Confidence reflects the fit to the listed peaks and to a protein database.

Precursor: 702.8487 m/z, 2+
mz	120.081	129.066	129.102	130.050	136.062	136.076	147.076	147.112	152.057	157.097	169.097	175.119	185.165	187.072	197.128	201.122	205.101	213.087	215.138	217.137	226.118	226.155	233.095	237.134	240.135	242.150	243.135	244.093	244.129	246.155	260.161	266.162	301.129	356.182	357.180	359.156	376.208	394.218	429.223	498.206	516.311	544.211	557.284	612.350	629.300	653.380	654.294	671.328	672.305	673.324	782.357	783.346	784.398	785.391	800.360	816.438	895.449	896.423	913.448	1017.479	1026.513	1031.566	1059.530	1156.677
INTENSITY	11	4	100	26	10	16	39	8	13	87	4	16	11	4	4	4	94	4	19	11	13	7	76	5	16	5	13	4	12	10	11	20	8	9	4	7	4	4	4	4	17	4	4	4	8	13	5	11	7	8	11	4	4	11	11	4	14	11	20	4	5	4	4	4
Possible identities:
1. TMIENYHKQIQ (very high)
Mods: none
Molecular formula: C61H97N17O19S
Theoretical neutral mass: 1403.6867 Da
Precursor error: -2.8 ppm
Matched intensity: 40%
Cleavages seen: 8 of 10
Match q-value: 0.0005
Neutral mass: 1403.683 Da
Cleavage: one end was not made by the enzyme
Stretches of unproven order: T1-M2, E4-N5
Annotated peaks: y1-H2O (129.066), y1-NH3 (130.050), immonium Y (136.076), y1 (147.076), a2 (205.101), b2 (233.095), y2-H2O (242.150), y2-NH3 (243.135), y2 (260.161), int. IEN (357.180), int. HKQ (394.218), int. YHK (429.223), y4 (516.311), int. ENYH (544.211), int. YHKQ (557.284), y5 (653.380), y6 (816.438), y7-NH3 (913.448), b8 (1017.479), y8 (1059.530)

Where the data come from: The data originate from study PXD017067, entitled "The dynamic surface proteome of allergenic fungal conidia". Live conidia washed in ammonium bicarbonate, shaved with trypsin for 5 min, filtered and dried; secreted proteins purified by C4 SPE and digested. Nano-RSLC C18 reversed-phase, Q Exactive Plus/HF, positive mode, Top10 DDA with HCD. Experimental condition: organism: Alternaria alternata; material: resting conidia. Digestion of the proteins employed trypsin.